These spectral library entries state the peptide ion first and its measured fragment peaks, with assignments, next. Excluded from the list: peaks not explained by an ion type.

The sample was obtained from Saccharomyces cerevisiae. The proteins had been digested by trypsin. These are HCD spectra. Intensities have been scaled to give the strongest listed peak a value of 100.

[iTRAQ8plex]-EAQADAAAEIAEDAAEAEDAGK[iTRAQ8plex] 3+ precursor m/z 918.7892
173.092 = 15 int(AE-CO); 187.071 = 16 int(AD); 201.087 = 52 int(AE); 245.076 = 12 int(ED); 258.108 = 24 int(ADA);
272.124 = 22 int(AAE); 298.103 = 18 int(AED-H2O); 305.214 = 17 intact tag; 314.171 = 11 int(AEI); 316.114 = 30 int(AED);
387.150 = 11 int(AEDA); 434.257 = 45 b1; 451.320 = 34 y1; 505.294 = 39 b2; 508.341 = 80 y2;
579.378 = 51 y3; 633.352 = 65 b3; 694.406 = 35 y4; 704.390 = 34 b4; 819.416 = 100 b5;
823.448 = 28 y5; 890.454 = 82 b6; 894.485 = 37 y6; 961.491 = 85 b7; 1023.529 = 14 y7;
1032.528 = 40 b8; 1094.563 = 14 y8; 1161.570 = 84 b9; 1274.653 = 13 b10
Confidence: 0.99